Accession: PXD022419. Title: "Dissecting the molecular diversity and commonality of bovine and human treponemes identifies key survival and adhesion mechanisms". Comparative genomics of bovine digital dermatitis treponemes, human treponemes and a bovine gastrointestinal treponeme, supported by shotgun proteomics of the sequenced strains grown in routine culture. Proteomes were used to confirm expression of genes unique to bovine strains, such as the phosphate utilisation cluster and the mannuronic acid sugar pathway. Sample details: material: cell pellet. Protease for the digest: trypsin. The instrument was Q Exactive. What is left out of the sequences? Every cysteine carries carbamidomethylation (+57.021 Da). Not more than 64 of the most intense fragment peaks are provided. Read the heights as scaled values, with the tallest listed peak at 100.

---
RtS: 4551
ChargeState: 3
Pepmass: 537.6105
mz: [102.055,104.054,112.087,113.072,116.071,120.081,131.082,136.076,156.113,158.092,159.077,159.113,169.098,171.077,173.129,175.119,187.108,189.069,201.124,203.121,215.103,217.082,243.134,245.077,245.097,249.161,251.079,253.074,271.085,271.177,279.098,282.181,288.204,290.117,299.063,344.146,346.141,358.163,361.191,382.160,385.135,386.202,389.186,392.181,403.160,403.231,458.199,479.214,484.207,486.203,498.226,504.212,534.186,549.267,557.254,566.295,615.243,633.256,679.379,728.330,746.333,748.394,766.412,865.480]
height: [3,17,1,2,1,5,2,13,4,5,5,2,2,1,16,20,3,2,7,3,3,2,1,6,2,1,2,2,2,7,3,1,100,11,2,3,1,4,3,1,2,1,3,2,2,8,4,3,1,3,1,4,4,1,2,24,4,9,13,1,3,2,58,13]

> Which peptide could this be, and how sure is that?
TGMVDEIVSLYDIR, probability 0.99

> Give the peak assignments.
y1 at 175.119, y2 at 288.204, y3 at 403.231, y4 at 566.295, y5 at 679.379, y6 at 766.412, y7 at 865.480, b2 at 159.077, b3 at 290.117, b4 at 389.186, b5 at 504.212, b6 at 633.256, y1-NH3 at 158.092, y2-NH3 at 271.177, y3-NH3 at 386.202, y4-NH3 at 549.267, y6-H2O at 748.394, b5-H2O at 486.203, b6-H2O at 615.243, b7-H2O at 728.330, a2 at 131.082, a4 at 361.191, int(VS-CO) at 159.113, int(VS-H2O) at 169.098, int(SL-CO) at 173.129, int(VS) at 187.108, int(GM) at 189.069, int(SL) at 201.124, int(VD) at 215.103, int(DE-CO) at 217.082, int(EI) at 243.134, int(DE) at 245.077, int(YD) at 279.098, int(VDE) at 344.146, int(MVD) at 346.141, int(DEI) at 358.163, int(LYD) at 392.181, int(SLYD) at 479.214, Imm-E at 102.055, Imm-M at 104.054, Imm-R-NH3 at 112.087, Imm-Y at 136.076

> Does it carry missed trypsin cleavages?
None present.